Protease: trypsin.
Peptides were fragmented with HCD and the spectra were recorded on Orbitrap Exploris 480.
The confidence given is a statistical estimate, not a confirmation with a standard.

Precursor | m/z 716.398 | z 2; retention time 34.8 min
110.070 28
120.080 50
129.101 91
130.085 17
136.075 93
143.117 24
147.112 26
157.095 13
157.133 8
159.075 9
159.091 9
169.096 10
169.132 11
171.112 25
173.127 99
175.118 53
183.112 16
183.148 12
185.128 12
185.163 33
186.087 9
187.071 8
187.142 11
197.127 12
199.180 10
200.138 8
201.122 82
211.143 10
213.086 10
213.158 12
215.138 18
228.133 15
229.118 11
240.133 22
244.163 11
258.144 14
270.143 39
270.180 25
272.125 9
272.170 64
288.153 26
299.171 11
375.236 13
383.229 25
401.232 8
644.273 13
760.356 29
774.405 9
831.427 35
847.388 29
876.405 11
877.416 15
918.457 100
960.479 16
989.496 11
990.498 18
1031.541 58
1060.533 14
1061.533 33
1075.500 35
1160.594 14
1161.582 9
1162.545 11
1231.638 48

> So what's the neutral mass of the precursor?
The value is 1430.781 Da, the product of (m/z − 1.00728) and 2.

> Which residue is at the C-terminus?
R, arginine.

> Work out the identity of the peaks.
175.12: y1 +R; 375.24: y3 +LS; 774.41: y7; 831.43: y8 +G; 918.46: y9 +S; 1031.54: y10 +I; 201.12: b2 +TV; 288.15: b3 +S; 401.23: b4 +I; 183.11: b2-H2O; 270.14: b3-H2O; 383.23: b4-H2O; 173.13: a2; 240.13: int(ISG-H2O); 258.14: int(ISG)

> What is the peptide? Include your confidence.
TVSIISGGNIDLSR
Confidence: 95%
Lower-ranked matches: TVSLISGGNIDLSR (5%)
Another precursor seems to contribute: GVLVALNDQISSGR [z=2] - 157.10: b2; 270.18: b3; 876.41: y8; 989.50: y9; 1060.53: y10